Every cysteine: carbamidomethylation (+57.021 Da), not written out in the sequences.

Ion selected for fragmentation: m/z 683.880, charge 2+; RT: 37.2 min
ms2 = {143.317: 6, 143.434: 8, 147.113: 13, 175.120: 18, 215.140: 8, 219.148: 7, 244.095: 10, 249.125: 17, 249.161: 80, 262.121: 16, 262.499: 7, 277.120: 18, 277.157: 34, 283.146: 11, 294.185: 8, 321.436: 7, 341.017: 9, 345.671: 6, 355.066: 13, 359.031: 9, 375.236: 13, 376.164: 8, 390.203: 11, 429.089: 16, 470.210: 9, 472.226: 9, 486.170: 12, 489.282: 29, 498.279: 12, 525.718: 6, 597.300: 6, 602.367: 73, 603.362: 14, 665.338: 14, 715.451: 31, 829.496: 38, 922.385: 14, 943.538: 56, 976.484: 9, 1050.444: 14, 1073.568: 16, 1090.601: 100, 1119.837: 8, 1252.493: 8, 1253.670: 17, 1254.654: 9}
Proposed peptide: IYFNNIINSIR (confidence 0.99)
Theoretical neutral mass: 1365.7405 Da
Share of listed intensity explained: 62%
Bond coverage: 9 of 10
Measured neutral mass: 1365.745 Da
Order not fixed by the main ion series: S9-I10
Ions assigned:
mz,ion
175.120,y1
375.236,y3
489.282,y4
602.367,y5
715.451,y6
829.496,y7
943.538,y8
1090.601,y9
1253.670,y10
277.157,b2
1073.568,y9-NH3
249.161,a2
262.121,FN internal
376.164,FNN internal

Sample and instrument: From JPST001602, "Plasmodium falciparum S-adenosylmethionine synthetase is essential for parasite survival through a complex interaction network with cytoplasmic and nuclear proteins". Sample details: organism: Plasmodium falciparum; strain: NF54; extract: streptavidin pull-down of biotinylated proteins; method: nanoLC-MS/MS Orbitrap Exploris 480 DDA positive mode. The enzyme used for digestion was trypsin. These are HCD spectra.